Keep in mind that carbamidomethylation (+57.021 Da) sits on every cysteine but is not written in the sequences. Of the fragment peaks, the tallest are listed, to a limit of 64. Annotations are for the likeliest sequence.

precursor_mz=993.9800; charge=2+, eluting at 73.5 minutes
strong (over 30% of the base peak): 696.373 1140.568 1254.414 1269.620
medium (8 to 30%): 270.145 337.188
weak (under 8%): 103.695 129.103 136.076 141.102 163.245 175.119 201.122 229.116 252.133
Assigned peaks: y_5 696.373 | y_9 1140.568 | y_10 1269.620 | b_2 229.116 | y_1-H2O 129.103 | a_2 201.122 | int(PAT-H2O) 252.133 | int(PAT) 270.145 | immonium Y 136.076
Call: VEPATGYEFPAELCYLK [very likely, 90%]
Elemental formula: C92H135N19O28S | Monoisotopic mass: 1985.9445 Da | Mass error: +0.5 ppm | Intensity explained: 67% | Bonds covered: 4 of 16 | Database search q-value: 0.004 | Species: Chlamydomonas reinhardtii | Stretches of unproven order: V1-E2, P3-Y7, F9-E12, L13-K17

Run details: This one is from Chlamydomonas reinhardtii. Experimental condition: material: cells, membrane-enriched pellet; treatment: UV-B; time: 16 h; medium: High Salt Medium. The digesting enzyme was trypsin. MS used: Q Exactive HF.